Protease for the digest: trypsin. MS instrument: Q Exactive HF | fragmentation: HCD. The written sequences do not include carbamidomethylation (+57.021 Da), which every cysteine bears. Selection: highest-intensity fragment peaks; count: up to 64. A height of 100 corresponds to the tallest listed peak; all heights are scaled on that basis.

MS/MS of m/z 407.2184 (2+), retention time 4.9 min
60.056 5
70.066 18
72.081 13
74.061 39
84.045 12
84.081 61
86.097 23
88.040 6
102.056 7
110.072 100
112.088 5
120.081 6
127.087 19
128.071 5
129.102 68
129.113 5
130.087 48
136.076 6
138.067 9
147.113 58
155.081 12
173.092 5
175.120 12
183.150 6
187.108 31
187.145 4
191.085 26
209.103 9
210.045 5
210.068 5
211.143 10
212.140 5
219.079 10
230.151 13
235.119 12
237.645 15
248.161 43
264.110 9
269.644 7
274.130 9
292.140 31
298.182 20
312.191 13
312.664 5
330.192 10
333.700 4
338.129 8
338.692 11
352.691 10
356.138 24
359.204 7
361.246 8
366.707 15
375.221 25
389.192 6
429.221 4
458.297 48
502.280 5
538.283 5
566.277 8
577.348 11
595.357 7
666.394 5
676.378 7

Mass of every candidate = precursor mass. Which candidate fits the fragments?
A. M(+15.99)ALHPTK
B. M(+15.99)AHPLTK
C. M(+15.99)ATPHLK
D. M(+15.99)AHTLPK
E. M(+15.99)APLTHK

Answer: B
The matched b and y ions number 9 for A, 11 for B, 6 for C, 8 for D and 7 for E.

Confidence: secure
Identified fragments: imm. H (110.072), y1-H2O (129.102), imm. K-NH3 (84.081), y1 (147.113), y4 (458.297), y1-NH3 (130.087), y2 (248.161), imm. T (74.061), b3-CH4SO (292.140), a2 (191.085), p-CH4SO++ (375.221), b3 (356.138), imm. L/I (86.097), y5++ (298.182), imm. P (70.066), y2-H2O (230.151), int(PLT) (312.191), b2-CH4SO (155.081), int(HP) (235.119), y5-H2O (577.348), b2 (219.079), int(PL) (211.143), int(AH) (209.103), b3-H2O (338.129), b5 (566.277), y3 (361.246), y5 (595.357), int(PL-CO) (183.150), b4-CH4SO (389.192), a5 (538.283), b5-CH4SO (502.280), y6 (666.394), y6++ (333.700)